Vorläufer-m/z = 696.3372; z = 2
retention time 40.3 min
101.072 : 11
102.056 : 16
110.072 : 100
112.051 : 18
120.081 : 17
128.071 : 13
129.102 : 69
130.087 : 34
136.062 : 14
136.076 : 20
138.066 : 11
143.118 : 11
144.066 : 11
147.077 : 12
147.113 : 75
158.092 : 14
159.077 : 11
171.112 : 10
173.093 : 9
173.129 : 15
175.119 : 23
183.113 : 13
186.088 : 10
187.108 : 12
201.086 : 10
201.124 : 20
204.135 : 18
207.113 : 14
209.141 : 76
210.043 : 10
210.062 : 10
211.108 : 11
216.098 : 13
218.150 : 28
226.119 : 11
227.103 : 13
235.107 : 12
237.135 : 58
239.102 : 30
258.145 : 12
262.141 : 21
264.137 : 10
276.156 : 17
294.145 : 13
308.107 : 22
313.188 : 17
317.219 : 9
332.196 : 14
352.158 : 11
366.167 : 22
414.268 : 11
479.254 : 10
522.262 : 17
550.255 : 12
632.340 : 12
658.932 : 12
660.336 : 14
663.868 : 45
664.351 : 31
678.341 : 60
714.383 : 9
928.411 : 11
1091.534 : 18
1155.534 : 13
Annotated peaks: y1 +K = 147.11 | y2 +A = 218.15 | y3 +V = 317.22 | y10 = 1155.53 | b2 +HV = 237.14 | b3 +D = 352.16 | b8 = 928.41 | y1-H2O = 129.10 | y1-NH3 = 130.09 | y2-NH3 = 201.12 | y7-CH4SO = 714.38 | y10-CH4SO = 1091.53 | a2 = 209.14 | immonium Q = 101.07 | immonium H = 110.07 | immonium Y = 136.08
Putative IDs:
1. HVDYVADQM[Oxidation]VAK: very high
Chemical formula: C60H94N16O20S; Calculated mass: 1390.6551 Da; Precursor mass error: +3.4 ppm; Explained intensity: 42%; Backbone bonds with an ion: 6 of 11; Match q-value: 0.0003; From protein: DNA topoisomerase 2 top-2 (top-2, Q23670); Location: 359-370; Residues the ladder does not order: H1-V2, Y4-Q8

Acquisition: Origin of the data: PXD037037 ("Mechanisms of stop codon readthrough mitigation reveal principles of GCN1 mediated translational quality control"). Organisms in this study: Caenorhabditis elegans and Homo sapiens. Proteolysis: trypsin. Fragmentation was carried out by HCD, with Q Exactive HF as the instrument.